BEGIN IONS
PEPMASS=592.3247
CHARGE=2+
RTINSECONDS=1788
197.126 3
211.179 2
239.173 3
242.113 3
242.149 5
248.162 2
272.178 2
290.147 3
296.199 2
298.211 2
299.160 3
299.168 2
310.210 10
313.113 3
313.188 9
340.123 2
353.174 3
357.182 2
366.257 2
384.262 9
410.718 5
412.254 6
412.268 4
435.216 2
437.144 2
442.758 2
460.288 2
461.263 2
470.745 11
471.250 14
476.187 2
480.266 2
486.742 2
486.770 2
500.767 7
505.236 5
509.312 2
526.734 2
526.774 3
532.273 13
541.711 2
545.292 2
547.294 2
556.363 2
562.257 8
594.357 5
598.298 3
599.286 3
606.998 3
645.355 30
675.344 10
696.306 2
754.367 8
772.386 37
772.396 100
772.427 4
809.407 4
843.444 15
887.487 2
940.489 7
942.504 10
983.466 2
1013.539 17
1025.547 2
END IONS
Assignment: AVAGLPLGNTDR
How sure: secure
Modified residues: none
Precursor mass error: -0.7 ppm
Matched intensity: 40%
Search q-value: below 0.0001
Species: Brucella abortus
Measured neutral mass: 1182.635 Da
Fragment matches:
242.15: b3
290.15: y2
299.17: b4
384.26: a5
412.25: b5
505.24: y4
509.31: b6
562.26: y5
675.34: y6
772.40: y7
942.50: y9
1013.54: y10

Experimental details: The sample material stems from Brucella abortus. Recorded for this sample: material: cell lysate; extract: Strep-tag affinity pull-down of MpcA (MagStrep XT beads). The protein sample was treated with trypsin for digestion. Spectra from timsTOF Pro.